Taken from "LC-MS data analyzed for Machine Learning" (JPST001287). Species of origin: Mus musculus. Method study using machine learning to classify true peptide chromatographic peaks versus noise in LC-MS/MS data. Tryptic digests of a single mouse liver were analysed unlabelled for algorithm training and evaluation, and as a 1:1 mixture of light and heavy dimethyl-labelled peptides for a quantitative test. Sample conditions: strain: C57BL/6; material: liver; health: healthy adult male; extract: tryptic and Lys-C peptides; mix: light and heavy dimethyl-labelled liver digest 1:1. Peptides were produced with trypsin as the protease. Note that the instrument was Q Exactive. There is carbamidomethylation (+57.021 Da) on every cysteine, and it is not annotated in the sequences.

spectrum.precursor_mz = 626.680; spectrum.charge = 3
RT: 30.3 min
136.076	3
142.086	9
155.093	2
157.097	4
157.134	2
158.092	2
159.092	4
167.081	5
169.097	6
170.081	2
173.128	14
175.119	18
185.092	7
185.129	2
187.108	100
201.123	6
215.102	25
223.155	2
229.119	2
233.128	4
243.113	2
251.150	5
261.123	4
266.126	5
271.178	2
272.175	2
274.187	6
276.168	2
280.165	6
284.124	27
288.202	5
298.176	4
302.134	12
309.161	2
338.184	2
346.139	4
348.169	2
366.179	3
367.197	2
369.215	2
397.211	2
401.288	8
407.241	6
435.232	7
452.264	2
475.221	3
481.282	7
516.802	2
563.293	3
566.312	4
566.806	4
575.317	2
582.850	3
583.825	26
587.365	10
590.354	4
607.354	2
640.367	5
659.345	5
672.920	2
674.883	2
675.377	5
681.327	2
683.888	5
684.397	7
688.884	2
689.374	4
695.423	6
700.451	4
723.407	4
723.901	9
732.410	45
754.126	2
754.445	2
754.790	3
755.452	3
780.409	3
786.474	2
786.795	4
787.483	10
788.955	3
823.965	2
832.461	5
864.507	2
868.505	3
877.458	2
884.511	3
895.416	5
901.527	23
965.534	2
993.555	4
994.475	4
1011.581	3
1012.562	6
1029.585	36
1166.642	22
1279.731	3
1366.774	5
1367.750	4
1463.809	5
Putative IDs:
* DVSLPSLHQNSLWLLR	near certain
Precursor neutral mass: 1877.018 Da
Residues the ladder does not order: D1-V2
Fragment assignments:
187.108: a2
732.410: y12++
1029.585: y8
284.124: b3-H2O
583.825: y9++
215.102: b2
901.527: y7
1166.642: y9
175.119: y1
173.128: internal SL-CO
302.134: b3
587.365: y4
787.483: y6
723.901: y12-NH3++
401.288: y3
435.232: internal PSLH
185.092: internal PS
1012.562: y8-NH3
201.123: internal SL
280.165: internal SLP-H2O
1463.809: y12
640.367: y10++
288.202: y2
832.461: y14++
251.150: internal LH
683.888: y11++
167.081: internal PS-H2O
266.126: internal HQ
723.407: y12-H2O++
159.092: immonium W
298.176: internal SLP
157.097: internal PS-CO
700.451: y5
788.955: y13++
563.293: internal PSLHQ
1279.731: y10
1011.581: y8-H2O
223.155: internal LH-CO
271.178: y2-NH3
397.211: b4-H2O
674.883: y11-H2O++
575.317: y9-NH3++
158.092: y1-NH3
338.184: internal SLH